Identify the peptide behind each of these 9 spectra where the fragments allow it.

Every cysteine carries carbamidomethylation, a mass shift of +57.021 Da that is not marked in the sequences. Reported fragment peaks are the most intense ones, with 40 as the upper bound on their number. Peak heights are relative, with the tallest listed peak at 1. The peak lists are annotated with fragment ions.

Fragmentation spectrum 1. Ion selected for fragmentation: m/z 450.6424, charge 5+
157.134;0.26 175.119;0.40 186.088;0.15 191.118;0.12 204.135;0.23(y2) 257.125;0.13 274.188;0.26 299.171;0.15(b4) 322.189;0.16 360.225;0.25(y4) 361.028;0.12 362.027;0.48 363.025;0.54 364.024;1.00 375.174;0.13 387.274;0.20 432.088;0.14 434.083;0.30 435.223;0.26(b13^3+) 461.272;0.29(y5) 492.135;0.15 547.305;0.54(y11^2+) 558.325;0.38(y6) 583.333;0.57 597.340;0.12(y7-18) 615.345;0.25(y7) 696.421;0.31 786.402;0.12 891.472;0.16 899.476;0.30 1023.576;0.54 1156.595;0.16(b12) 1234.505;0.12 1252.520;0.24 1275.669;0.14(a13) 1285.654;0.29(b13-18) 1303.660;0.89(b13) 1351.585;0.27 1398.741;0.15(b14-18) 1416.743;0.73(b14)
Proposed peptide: AGLGHDHKPVGSFLFAGPTGVGK, 0.90

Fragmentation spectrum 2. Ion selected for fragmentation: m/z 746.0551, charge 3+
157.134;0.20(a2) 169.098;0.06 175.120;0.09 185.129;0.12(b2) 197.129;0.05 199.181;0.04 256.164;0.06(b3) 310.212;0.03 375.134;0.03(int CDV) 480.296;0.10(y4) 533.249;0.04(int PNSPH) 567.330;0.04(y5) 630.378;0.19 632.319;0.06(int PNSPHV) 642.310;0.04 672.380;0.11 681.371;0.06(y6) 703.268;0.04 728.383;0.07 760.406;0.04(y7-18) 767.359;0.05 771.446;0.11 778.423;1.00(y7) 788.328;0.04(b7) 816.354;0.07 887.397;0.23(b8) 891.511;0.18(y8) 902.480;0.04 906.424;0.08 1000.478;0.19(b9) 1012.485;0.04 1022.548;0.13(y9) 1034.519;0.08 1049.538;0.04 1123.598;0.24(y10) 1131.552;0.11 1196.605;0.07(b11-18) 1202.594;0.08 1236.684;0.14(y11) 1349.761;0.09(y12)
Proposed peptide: AIAEQCDVIITMLPNSPHVK, 0.99

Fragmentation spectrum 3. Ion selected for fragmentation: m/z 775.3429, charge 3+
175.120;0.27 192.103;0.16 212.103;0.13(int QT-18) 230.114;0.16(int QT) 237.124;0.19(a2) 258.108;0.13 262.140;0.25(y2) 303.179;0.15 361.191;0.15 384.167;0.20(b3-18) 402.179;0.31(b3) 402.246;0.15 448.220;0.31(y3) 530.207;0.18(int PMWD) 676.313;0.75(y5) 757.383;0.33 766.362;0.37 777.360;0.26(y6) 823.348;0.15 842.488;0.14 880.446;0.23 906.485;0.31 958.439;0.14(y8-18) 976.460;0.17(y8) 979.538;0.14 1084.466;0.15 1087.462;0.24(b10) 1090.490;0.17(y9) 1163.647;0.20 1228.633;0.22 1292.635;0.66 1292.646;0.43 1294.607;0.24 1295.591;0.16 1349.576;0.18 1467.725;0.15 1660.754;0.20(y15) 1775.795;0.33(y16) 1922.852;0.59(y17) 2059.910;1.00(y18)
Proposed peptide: YTHFDAGTHGFNAQTPMWDK, 0.99

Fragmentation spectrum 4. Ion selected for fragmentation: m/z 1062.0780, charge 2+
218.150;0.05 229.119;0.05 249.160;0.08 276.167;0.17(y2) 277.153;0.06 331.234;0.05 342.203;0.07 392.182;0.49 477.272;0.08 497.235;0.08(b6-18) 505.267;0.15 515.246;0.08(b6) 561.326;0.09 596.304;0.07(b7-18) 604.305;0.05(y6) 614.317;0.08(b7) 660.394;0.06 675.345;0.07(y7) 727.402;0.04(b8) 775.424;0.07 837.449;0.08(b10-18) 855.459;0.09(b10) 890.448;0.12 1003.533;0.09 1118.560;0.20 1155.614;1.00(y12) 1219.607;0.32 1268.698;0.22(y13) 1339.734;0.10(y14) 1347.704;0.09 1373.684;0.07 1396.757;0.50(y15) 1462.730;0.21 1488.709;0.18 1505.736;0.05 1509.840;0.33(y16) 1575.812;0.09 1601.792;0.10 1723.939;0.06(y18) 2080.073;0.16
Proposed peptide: TGGLADVLGALPAAQIAGGVDTR, 0.90

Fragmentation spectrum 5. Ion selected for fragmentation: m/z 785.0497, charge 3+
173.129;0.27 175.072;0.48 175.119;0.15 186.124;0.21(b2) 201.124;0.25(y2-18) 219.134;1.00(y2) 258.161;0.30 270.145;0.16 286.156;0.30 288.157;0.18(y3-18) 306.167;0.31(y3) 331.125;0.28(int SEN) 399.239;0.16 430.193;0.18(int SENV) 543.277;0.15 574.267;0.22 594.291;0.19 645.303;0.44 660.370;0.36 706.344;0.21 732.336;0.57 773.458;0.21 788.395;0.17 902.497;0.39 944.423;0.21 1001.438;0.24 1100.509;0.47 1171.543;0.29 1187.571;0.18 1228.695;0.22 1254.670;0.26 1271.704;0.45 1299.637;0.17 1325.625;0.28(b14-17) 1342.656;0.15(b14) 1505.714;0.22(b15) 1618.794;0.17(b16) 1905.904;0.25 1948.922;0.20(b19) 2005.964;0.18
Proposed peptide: GKEGMNASPDGVAKYLSENVSSL, 0.90

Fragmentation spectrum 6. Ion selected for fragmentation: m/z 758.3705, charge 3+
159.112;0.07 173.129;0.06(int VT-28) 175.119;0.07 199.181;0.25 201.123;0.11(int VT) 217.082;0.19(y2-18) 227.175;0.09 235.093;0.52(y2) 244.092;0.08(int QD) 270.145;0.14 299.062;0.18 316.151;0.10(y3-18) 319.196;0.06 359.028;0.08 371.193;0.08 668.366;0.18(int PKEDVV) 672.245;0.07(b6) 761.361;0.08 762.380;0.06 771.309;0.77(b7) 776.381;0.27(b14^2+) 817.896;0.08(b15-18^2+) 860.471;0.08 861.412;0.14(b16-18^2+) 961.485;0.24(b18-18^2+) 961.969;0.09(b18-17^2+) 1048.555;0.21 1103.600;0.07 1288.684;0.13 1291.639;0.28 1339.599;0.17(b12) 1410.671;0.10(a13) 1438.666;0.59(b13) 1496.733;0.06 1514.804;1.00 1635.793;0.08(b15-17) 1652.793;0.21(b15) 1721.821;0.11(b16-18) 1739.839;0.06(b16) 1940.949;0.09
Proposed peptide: SGM[+15.9949]HQDVPKEDVVITSVTVSE, 0.90

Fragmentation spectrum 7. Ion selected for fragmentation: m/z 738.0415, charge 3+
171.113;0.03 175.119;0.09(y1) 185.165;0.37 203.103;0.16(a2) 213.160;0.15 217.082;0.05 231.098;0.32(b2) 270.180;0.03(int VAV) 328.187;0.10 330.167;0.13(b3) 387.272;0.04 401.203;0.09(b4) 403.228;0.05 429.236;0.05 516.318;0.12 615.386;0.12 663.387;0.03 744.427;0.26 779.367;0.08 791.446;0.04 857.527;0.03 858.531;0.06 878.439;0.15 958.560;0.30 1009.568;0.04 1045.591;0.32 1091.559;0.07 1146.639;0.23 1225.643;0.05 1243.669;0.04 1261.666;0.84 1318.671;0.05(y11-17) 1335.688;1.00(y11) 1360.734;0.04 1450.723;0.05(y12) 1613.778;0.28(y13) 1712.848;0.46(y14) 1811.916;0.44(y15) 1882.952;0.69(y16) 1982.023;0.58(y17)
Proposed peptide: TEVAVVYDPMRNELFTATR, 0.90
Probably mixed in: LGEHNIDVLEGNEQFINAAK/3 at m/z 737.71, with 171.113: b2; 403.228: y4; 516.318: y5; 663.387: y6; 779.367: b7; 791.446: y7; 878.439: b8

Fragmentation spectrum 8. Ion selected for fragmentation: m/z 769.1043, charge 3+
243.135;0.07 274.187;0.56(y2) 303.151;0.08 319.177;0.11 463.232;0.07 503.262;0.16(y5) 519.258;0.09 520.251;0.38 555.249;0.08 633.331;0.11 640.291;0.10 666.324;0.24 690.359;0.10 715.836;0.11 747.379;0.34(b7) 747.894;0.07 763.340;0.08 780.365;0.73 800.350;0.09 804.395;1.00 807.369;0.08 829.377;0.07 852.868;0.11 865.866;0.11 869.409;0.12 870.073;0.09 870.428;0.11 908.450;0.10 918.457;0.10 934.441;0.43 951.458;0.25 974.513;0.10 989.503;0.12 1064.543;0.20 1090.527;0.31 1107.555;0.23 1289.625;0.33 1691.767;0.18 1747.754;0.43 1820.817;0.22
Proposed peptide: IGRAYGEYLKPKTIVLGGDVR, 0.50

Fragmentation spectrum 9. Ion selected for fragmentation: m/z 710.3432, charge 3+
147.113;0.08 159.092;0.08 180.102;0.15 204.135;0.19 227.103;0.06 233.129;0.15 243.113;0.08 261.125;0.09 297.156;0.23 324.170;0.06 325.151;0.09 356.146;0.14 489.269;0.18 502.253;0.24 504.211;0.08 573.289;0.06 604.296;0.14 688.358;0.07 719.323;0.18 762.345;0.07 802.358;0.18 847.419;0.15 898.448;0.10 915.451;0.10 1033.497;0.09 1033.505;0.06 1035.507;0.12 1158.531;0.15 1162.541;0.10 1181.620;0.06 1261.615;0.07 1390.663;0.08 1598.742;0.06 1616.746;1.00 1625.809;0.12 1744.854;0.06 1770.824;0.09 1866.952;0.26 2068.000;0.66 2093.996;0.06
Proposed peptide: unidentified

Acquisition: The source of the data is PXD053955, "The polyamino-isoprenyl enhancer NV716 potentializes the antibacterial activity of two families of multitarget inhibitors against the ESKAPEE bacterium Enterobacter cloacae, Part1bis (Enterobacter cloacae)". Sample species: Enterobacter cloacae. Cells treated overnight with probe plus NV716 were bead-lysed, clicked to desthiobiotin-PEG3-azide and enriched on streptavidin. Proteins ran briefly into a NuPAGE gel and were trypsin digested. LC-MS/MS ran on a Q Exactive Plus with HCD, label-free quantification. Protease used: trypsin. Which instrument? Q Exactive Plus. The software merged each recognised isotope cluster into one peak at charge 1.